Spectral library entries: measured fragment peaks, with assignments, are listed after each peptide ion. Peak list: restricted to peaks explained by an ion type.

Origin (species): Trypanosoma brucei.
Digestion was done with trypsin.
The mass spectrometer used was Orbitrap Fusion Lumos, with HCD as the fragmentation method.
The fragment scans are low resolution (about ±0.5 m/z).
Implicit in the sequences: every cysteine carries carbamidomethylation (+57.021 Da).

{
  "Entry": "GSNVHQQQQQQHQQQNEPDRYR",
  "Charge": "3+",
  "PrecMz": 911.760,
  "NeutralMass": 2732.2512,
  "peak_list": {"1188.92": [10000, "y18++"], "1120.33": [9228, "y17++"], "792.97": [6245, "y18+++"], "1056.28": [5478, "y16++"], "495.31": [3317, "b5+"], "992.32": [2615, "y15++"], "494.30": [2074, "y3+"], "467.29": [1936, "a5+"], "623.38": [1665, "b6+"], "259.11": [1470, "b3+"], "736.05": [1418, "y11++"], "863.78": [1188, "y13++ or y20+++"], "706.36": [1177, "y5+"], "826.14": [1165, "y19+++"], "330.18": [1129, "a4+"], "1238.36": [1119, "y19++"], "893.18": [924, "b15++ or y21+++"], "353.86": [891, "y5++"], "928.17": [786, "y14++"], "358.18": [745, "b4+"], "603.42": [732, "y9++"], "175.06": [728, "y1+"], "689.48": [662, "y5-NH3+"]}
}
Conf.: firm

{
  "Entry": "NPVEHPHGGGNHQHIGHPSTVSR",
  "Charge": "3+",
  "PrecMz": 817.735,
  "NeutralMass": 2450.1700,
  "peak_list": {"938.24": [10000, "y18++"], "812.13": [7124, "prec-H2O+++"], "840.51": [4404, "y8+"], "646.42": [3470, "y6+"], "889.65": [3395, "y17++"], "780.12": [3105, "y22+++"], "1071.35": [2418, "y20++"], "577.34": [2333, "b5+"], "821.15": [2119, "y16++"], "1006.79": [1968, "y19++"], "440.25": [1924, "b4+"], "671.40": [1918, "y19+++"], "953.57": [1871, "y9+"], "841.49": [1736, "y8+ 13C"], "545.92": [1715, "y10++"], "681.50": [1500, "b13++"], "1090.64": [1482, "y10+"], "792.56": [1348, "y15++"], "806.33": [1245, "b15++"], "625.95": [1243, "y18+++"], "311.22": [1242, "b3+"], "647.44": [1173, "y6+ 13C"], "783.50": [1135, "y7+"], "903.73": [874, "b17++"], "578.35": [859, "b5+ 13C"], "294.16": [851, "b3-NH3+"], "212.14": [758, "b2+"], "678.63": [707, "y12++"], "617.45": [703, "b12++"], "1091.69": [683, "y10+ 13C"], "894.70": [682, "b17-H2O++"], "714.63": [660, "y20+++"], "1120.82": [647, "y21++"], "560.29": [637, "b5-NH3+"], "175.16": [636, "y1+"]}
}
Conf.: firm

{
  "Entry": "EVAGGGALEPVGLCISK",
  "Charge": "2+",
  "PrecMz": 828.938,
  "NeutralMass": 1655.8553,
  "peak_list": {"873.57": [10000, "y8+"], "874.54": [5283, "y8+ 13C"], "201.20": [3989, "a2+"], "1002.57": [2961, "y9+"], "677.43": [2617, "y6+"], "1115.68": [2607, "y10+"], "507.30": [2568, "y4+"], "453.26": [2515, "b6-H2O+"], "229.18": [1975, "b2+"], "1116.67": [1859, "y10+ 13C"], "524.32": [1836, "b7-H2O+"], "1003.60": [1804, "y9+ 13C"], "1357.80": [1466, "y14+"], "984.59": [1305, "y9-H2O+"], "1358.80": [1245, "y14+ 13C"], "542.33": [1164, "b7+"], "443.24": [1146, "a6+"], "678.46": [1144, "y6+ 13C"], "282.18": [1110, "b3-H2O+"], "1428.82": [1083, "y15+"], "234.19": [1035, "y2+"], "1429.82": [989, "y15+ 13C"], "1300.76": [952, "y13+"], "1243.73": [920, "y12+"], "396.20": [895, "b5-H2O+"], "211.12": [876, "b2-H2O+"], "655.41": [861, "b8+"], "454.27": [830, "b6-H2O+ 13C"], "1301.81": [800, "y13+ 13C"], "339.25": [781, "b4-H2O+"], "620.39": [767, "y5+"], "1244.74": [749, "y12+ 13C"], "514.30": [691, "a7+"], "147.14": [679, "y1+"], "300.23": [594, "b3+"]}
}
Conf.: firm